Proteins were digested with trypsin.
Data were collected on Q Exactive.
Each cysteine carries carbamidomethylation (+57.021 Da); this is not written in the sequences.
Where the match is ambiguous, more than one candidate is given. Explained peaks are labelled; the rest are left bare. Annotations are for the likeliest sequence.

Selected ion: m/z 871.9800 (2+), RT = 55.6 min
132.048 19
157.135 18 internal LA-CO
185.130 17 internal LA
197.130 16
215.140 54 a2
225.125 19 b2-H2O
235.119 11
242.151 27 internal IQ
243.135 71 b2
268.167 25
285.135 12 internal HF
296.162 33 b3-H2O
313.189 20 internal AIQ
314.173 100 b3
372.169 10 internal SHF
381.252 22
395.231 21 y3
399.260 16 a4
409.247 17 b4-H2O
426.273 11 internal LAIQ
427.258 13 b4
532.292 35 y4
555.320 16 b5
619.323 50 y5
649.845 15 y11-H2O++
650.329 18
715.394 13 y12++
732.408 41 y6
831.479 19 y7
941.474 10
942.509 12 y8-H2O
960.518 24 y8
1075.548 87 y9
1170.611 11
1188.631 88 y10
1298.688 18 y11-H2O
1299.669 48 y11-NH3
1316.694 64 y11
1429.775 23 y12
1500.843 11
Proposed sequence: ELAIQIDEVLSHFTK (0.99)
Formula: C79H127N19O25
Explained intensity: 88%
Cleavages seen: 11 of 14